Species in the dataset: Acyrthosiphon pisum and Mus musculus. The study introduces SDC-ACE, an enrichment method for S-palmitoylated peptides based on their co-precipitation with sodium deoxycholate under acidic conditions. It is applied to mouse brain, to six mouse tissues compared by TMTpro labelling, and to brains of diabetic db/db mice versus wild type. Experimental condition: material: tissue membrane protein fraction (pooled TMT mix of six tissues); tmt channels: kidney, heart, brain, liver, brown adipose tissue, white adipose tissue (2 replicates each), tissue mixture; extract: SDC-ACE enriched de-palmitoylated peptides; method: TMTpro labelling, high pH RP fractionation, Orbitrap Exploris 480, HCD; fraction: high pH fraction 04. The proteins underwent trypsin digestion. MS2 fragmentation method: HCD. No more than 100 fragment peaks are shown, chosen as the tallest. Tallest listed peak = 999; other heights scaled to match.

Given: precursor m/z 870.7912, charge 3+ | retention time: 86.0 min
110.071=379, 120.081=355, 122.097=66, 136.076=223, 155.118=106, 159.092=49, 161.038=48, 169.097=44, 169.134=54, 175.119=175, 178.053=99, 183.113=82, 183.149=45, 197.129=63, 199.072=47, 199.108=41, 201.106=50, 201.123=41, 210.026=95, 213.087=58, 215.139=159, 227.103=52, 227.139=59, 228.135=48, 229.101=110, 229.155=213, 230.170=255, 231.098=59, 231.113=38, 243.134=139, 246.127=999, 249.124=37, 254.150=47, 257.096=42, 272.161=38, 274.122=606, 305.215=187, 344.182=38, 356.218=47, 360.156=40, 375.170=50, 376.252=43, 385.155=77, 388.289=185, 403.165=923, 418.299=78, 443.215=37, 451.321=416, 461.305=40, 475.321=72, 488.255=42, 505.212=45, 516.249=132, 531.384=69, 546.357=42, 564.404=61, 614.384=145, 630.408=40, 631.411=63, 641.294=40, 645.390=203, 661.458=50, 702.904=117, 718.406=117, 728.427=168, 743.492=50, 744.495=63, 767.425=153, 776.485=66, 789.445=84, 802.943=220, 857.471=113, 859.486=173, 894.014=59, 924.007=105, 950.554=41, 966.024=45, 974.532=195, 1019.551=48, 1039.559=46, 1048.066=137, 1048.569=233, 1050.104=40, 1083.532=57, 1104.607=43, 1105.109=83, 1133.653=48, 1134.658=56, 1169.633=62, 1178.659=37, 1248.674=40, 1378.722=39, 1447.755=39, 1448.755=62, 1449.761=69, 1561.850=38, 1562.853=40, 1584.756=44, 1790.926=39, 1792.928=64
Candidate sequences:
1. C(cam)LELFTELAEDK(tmtpro)ENYK(tmtpro) (99%)
Molecular formula: C104[13C]14H186N22[15N]4O37S
Precursor mass error: -1.0 ppm
Explained intensity: 60%
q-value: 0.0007
Protein: Heat shock protein HSP 90-alpha (Hsp90aa1, P07901)
Location: 421-436
Taxon: Mus musculus
Measured neutral mass: 2609.352 Da
Fragment ions: 246.127: a2, 403.165: b3, 274.122: b2, 451.321: y1, 120.081: imm. F, 1048.569: y12 2+ M+1, 136.076: imm. Y, 802.943: y8 2+, 645.390: y5 2+, 974.532: y11 2+, 305.215: cleaved tag, 859.486: y9 2+, 728.427: y3, 215.139: int(LE-CO), 767.425: y7 2+, 614.384: y2, 243.134: int(LE), 1048.066: y12 2+, 516.249: b4, 702.904: y6 2+, 857.471: y4, 924.007: y10 2+, 1105.109: y13 2+ M+1, 385.155: b3-H2O, 231.098: int(TE), 213.087: int(TE-H2O), 375.170: a3, 356.218: int(LEL), 1039.559: y12-NH3 2+, 966.024: y11-NH3 2+, 1104.607: y13 2+, 488.255: a4, 344.182: int(TEL), 231.113: int(FT-H2O), 249.124: int(FT), 443.215: int(ELAE)